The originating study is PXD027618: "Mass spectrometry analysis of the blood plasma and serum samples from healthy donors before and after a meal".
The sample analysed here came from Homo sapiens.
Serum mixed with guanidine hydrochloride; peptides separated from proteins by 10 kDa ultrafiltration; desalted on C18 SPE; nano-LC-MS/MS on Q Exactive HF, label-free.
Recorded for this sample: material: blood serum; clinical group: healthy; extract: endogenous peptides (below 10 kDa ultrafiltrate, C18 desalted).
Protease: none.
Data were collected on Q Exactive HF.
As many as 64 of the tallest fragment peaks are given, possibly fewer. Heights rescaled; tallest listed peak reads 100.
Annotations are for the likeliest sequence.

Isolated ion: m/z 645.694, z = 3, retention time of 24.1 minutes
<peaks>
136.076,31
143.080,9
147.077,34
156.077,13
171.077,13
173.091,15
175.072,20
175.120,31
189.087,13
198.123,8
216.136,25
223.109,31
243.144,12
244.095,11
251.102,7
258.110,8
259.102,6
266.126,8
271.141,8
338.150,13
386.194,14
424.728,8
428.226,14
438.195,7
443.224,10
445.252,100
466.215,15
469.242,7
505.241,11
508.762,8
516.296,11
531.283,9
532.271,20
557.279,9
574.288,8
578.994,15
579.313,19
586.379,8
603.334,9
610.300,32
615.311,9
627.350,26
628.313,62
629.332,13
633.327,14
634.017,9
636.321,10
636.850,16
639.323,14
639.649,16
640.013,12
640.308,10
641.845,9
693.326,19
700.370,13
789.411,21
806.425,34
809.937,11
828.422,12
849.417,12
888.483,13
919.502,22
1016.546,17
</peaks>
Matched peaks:
- 789.411: y7
- 888.483: y8 +V
- 338.150: b3 +AEH
- 466.215: b4 +Q
- 693.326: b6 +IN
- 806.425: b7 +L
- 919.502: b8 +I
- 809.937: b14^2+
- 173.091: a2
- 640.013: precursor-NH3^3+
Candidate: AEHQINLIKVDDNKKLG - high
PTMs: none
Elemental formula: C84H143N25O27
Intensity explained: 17%
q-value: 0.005
Species: Homo sapiens
Residues the ladder does not order: A1-H3, I5-N6, D11-K14, K15-G17